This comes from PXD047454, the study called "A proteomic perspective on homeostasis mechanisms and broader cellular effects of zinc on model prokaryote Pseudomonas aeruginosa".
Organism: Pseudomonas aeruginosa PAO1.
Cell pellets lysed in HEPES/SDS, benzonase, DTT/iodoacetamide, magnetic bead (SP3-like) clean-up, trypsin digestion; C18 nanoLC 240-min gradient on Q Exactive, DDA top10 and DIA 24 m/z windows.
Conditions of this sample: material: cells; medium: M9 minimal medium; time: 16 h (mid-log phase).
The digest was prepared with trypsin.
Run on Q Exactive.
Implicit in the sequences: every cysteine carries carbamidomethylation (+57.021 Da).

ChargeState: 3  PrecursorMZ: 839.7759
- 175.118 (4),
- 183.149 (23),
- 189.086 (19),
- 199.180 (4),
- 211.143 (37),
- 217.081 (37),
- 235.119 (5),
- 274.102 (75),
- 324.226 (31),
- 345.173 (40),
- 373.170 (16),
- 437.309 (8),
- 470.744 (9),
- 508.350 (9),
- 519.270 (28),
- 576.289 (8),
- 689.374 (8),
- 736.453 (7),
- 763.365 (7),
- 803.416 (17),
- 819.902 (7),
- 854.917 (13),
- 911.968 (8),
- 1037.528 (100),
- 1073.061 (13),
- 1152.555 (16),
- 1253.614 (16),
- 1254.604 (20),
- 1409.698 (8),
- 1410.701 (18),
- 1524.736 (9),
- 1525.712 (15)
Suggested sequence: SEGVPLLLALDGVTDPHNLGACLR 99%
Modified residues: only the fixed ones; Chemical formula: C109H181N31O35S; Calculated mass: 2516.3057 Da; Precursor mass error: +0.1 ppm; Share of listed intensity explained: 85%; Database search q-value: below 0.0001; Organism: Pseudomonas aeruginosa; Precursor neutral mass: 2516.306 Da
Labelled peaks:
175.118 → y1
519.270 → y4
576.289 → y5
689.374 → y6
803.416 → y7
470.744 → y8²⁺
1037.528 → y9
1152.555 → y10
1253.614 → y11
1409.698 → y13
854.917 → y16²⁺
1073.061 → y20²⁺
217.081 → b2
274.102 → b3
373.170 → b4
189.086 → a2
345.173 → a4
183.149 → internal PL-CO
211.143 → internal PL
235.119 → internal PH
324.226 → internal PLL
437.309 → internal PLLL
508.350 → internal PLLLA